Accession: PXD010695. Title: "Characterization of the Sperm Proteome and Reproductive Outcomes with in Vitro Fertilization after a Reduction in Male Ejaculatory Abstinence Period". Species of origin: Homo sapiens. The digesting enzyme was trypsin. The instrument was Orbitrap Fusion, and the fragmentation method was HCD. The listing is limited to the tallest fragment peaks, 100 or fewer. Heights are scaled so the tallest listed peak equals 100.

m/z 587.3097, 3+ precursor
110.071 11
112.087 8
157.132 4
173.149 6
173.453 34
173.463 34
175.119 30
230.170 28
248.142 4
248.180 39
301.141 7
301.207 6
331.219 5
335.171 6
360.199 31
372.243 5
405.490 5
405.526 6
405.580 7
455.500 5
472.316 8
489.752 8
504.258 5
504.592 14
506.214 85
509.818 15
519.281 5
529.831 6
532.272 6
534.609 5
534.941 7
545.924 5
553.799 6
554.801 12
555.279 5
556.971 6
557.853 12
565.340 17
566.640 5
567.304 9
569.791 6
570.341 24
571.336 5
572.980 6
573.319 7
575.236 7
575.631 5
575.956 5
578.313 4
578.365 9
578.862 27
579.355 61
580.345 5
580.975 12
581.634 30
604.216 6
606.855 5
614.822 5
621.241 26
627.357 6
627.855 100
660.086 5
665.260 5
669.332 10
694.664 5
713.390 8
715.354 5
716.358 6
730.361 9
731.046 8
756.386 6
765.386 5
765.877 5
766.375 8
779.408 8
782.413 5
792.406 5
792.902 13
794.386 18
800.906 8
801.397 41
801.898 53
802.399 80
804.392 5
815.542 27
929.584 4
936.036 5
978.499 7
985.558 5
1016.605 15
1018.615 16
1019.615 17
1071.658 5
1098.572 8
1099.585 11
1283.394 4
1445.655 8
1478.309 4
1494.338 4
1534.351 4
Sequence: [TMT6plex]-AAC[Carbamidomethyl]HLK[TMT6plex]DGNC[Carbamidomethyl]R (confidence 0.99)
Modifications: a TMT 6/10/11-plex tag on the N-terminus, carbamidomethylation on C3, a TMT 6/10/11-plex tag on K6 and carbamidomethylation on C10
Molecular formula: C66[13C]8H124N22[15N]2O21S2
Theoretical neutral mass: 1758.9023 Da
Precursor error: +2.8 ppm
Intensity explained: 31%
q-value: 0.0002
Protein's organism: Homo sapiens
Observed mass: 1758.907 Da
Stretches of unproven order: G8-N9
Peaks accounted for: 627.855 (b7 2+) | 506.214 (y4) | 581.634 (precursor-NH3 3+) | 175.119 (y1) | 230.170 (tag ion) | 621.241 (y5) | 570.341 (b6 2+) | 110.071 (imm(H)) | 669.332 (b4) | 730.361 (y10 2+) | 489.752 (y6 2+) | 112.087 (imm(R-NH3)) | 713.390 (b9 2+) | 978.499 (y6) | 335.171 (b4 2+) | 604.216 (y5-NH3) | 532.272 (b3) | 301.207 (b1) | 614.822 (y8 2+) | 372.243 (b2) | 782.413 (b5)